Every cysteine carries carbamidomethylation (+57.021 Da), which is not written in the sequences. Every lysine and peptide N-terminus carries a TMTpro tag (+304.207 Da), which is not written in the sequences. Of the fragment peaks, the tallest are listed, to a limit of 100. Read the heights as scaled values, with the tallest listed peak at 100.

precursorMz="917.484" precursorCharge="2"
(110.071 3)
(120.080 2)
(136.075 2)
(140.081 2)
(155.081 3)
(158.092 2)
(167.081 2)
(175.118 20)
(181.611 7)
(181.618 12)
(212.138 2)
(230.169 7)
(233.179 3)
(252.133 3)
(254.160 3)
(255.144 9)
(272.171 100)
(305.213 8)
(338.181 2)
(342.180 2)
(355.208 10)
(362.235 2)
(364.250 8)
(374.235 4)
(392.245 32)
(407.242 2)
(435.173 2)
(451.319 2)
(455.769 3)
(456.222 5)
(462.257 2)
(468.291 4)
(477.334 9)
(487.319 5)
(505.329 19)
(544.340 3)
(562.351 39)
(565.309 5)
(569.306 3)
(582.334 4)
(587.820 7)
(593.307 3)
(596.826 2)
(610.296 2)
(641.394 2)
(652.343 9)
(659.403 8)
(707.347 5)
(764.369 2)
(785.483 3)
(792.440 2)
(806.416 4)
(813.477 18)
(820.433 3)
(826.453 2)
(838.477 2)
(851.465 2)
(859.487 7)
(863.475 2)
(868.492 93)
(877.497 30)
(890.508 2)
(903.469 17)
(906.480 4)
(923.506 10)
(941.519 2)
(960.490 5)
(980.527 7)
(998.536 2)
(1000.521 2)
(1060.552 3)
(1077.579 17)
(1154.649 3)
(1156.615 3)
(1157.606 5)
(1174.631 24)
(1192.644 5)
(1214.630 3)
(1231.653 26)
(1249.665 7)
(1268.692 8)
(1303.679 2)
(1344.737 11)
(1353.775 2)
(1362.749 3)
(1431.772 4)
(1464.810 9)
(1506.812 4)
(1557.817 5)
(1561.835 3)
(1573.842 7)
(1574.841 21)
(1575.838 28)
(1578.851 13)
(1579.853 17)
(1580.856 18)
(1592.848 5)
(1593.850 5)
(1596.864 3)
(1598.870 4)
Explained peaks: y1 +R at 175.118, y2 +P at 272.171, b1 +S at 392.245, b2 +L at 505.329, b3 +G at 562.351, b4 +P at 659.403, b6 +PG at 813.477, b9 +PPF at 1154.649, b10 +N at 1268.692, y1-NH3 at 158.092, y2-H2O at 254.160, y2-NH3 at 255.144, y3-H3PO4 at 355.208, y3-H2O at 435.173, y4-H3PO4 at 468.291, y5-H3PO4 at 582.334, y7-H3PO4 at 826.453, y8-H3PO4 at 923.506, y8-H3PO4++ at 462.257, y9-H3PO4 at 980.527, y10-H3PO4 at 1077.579, y11-H3PO4 at 1174.631, y11-H3PO4++ at 587.820, y12-H3PO4 at 1231.653, y13-H3PO4 at 1344.737, b2-H2O at 487.319, b3-H2O at 544.340, b4-H2O at 641.394, b12-H3PO4 at 1464.810, a1 at 364.250, a2 at 477.334, a6 at 785.483, precursor-H3PO4++ at 868.492, internal-GP at 155.081, internal-GPP at 252.133, internal-PPF at 342.180, internal-PPFN at 456.222, internal-PPFNI at 569.306, internal-PPGPPF at 593.307, internal-PGPPFN at 610.296, immonium F at 120.080, intact tag at 305.213
Possible sequences:
1) SLGPPGPPFNIT[Phospho]PR, probability 0.99
Mods: phosphorylation on T12
Calculated monoisotopic mass: 1832.9511 Da
Intensity explained: 62%
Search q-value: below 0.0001
Order not fixed by the main ion series: P5-G6, P7-F9, I11-T12

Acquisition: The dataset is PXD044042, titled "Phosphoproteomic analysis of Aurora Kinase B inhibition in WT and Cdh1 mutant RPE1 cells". The sample is from Homo sapiens. Sample details: strain: RPE1; material: cells; tmt mix: wild type and Cdh1 mutant, barasertib and untreated. Digestion of the proteins employed trypsin. MS instrument: Orbitrap Eclipse | fragmentation: HCD.